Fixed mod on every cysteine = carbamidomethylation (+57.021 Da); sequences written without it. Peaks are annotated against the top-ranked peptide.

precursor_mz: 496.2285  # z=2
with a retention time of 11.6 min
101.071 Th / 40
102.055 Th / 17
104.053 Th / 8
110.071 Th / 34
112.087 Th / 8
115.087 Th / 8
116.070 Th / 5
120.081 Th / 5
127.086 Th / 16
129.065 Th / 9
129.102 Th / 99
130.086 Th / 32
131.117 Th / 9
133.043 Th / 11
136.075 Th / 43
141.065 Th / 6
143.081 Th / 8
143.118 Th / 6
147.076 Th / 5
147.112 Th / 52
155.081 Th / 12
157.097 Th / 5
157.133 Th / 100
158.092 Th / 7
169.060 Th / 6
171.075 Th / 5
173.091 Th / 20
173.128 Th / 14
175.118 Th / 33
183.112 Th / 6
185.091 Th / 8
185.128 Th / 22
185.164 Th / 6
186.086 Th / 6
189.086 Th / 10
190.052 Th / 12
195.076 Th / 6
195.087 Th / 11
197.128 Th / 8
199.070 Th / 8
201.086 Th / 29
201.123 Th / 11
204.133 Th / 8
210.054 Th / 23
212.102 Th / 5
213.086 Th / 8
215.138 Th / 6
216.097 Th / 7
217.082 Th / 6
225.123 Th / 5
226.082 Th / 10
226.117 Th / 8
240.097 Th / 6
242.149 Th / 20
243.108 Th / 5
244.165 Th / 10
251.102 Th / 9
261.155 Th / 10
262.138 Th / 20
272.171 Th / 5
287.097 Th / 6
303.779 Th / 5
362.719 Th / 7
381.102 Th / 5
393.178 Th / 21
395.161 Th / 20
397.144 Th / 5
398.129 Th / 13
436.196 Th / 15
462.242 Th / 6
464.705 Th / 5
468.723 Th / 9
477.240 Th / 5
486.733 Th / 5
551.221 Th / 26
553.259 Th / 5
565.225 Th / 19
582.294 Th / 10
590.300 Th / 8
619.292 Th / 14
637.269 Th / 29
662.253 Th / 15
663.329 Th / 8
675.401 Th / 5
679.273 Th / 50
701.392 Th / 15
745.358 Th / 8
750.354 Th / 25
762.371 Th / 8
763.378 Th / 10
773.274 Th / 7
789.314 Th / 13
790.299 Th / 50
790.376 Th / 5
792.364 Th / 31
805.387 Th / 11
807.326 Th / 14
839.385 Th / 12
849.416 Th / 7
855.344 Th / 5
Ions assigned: 147.112 y1 +K, 262.138 y2 +D, 393.178 y3 +M, 565.225 y5 +GD, 679.273 y6 +N, 807.326 y7 +Q, 185.128 b2 +AL, 129.102 y1-H2O, 130.086 y1-NH3, 789.314 y7-H2O, 790.299 y7-NH3, 395.161 y7-H2O++, 157.133 a2, 287.097 int. NGD, 101.071 immonium Q, 104.053 immonium M
Ranking:
* ALQNGDMDK (high)
Modified residues: none; Mass error: -1.6 ppm; Matched intensity: 38%; Bonds covered: 6 of 8; Order taken from the database: A1-L2, G5-D6

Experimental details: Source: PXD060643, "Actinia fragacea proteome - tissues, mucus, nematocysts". In terms of species, the sample is from Actinia fragacea. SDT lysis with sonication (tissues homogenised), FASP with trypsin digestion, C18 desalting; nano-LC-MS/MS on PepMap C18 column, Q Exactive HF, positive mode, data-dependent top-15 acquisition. Sample details: extract: SDT buffer protein extract, trypsin digest. Peptides were produced with trypsin as the protease. Fragmentation was carried out by HCD, with Q Exactive HF as the instrument.